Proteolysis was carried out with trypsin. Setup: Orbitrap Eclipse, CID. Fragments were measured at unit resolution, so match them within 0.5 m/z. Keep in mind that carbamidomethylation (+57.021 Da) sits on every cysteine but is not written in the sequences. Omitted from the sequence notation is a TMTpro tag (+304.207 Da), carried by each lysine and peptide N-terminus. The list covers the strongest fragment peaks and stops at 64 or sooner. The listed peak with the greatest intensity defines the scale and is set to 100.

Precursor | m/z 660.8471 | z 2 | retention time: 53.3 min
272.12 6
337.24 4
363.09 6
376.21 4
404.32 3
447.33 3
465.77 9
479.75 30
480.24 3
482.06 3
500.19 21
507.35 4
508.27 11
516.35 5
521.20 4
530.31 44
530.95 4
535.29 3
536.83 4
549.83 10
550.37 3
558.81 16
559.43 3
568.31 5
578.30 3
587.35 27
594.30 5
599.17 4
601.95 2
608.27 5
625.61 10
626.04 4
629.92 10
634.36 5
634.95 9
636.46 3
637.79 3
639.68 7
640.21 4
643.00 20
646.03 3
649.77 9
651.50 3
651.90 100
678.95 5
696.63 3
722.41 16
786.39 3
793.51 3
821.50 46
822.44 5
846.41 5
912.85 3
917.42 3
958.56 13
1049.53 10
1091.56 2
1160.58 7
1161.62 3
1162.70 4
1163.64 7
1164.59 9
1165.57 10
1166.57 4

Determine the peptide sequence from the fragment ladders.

Since the precursor at m/z 660.8471 has charge 2+, its neutral mass is 1319.680 Da.

From a start of one proton (1.007), the b ions read from the N-terminal end:
b1 376.21: +375.20 = A with the terminal +304.21
b2 447.33: +71.12 = A
b3 594.30: +146.97 = F
b4 722.41: +128.11 = Q
b5 821.50: +99.09 = V
b6 958.56: +137.06 = H
Remaining mass between the last b ion and MH+ - H2O: 344.12 = a gap that this step does not resolve

So far the sequence reads AAFQVH<gap 344.12>, with masses in place of the unread parts.

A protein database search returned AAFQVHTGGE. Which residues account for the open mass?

344.12: TGGE, 344.133 by calculation
Calculated mass 1319.679 Da; observed 1319.680 Da.

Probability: 0.99
Labelled peaks:
* 363.09 = y4
* 500.19 = y5
* 376.21 = b1
* 447.33 = b2
* 594.30 = b3
* 722.41 = b4
* 821.50 = b5
* 958.56 = b6
* 479.75 = b6²⁺
* 530.31 = b7²⁺
* 558.81 = b8²⁺
* 587.35 = b9²⁺
* 793.51 = a5
* 651.90 = precursor-H2O²⁺
* 822.44 = b5 isotope